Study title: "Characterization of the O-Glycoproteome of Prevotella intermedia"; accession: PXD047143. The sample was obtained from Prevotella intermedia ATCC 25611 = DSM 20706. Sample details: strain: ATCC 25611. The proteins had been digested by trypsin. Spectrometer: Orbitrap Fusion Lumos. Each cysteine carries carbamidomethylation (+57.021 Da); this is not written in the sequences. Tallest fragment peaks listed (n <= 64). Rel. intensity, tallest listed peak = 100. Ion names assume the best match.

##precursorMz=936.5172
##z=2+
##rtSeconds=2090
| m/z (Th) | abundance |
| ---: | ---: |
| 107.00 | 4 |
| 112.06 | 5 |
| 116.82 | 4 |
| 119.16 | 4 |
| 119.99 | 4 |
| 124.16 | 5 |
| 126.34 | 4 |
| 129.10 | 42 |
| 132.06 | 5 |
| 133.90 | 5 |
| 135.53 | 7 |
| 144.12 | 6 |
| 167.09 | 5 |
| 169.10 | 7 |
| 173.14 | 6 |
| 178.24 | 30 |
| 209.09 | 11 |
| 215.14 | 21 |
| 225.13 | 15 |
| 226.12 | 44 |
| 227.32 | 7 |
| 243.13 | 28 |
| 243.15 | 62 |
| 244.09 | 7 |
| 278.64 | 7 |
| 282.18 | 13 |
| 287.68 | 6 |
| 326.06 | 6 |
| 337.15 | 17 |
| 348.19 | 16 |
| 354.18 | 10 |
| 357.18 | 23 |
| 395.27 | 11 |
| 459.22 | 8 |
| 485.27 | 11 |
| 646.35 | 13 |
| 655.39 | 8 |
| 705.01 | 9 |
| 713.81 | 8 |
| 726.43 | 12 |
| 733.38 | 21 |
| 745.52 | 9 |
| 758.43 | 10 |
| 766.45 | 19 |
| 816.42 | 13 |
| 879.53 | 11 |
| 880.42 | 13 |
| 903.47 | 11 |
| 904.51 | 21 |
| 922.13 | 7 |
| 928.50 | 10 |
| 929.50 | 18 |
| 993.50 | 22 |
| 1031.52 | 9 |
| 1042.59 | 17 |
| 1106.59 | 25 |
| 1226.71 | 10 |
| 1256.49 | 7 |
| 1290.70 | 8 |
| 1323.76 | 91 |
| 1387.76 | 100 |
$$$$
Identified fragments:
348.19,y4
646.35,y7 +GLQ
733.38,y8 +S
880.42,y9 +M[+15.9949]
993.50,y10 +L
1106.59,y11 +I
1290.70,y13 +AI
1387.76,y14 +P
758.43,y15^2 +K
243.13,b2 +LE
357.18,b3 +N
485.27,b4 +K
766.45,b7 +PAI
879.53,b8 +I
129.10,y1-18
459.22,y5-17
816.42,y9-64
929.50,y10-64
1042.59,y11-64
1226.71,y13-64
1323.76,y14-64
726.43,y15-64^2
215.14,a2
904.51,p-64^2
282.18,internal PAI
395.27,internal PAII
655.39,internal PAIILM[+15.9949]
Best candidate: LENKPAIILM[+15.9949]SGLQGSGK - 99%
Formula: C81H142N22O26S
Monoisotopic mass: 1871.0186 Da
Precursor mass error: +0.6 ppm
Share of listed intensity explained: 62%
Cleavages seen: 10 of 17
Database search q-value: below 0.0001
Taxon: Prevotella intermedia
Precursor neutral mass: 1871.020 Da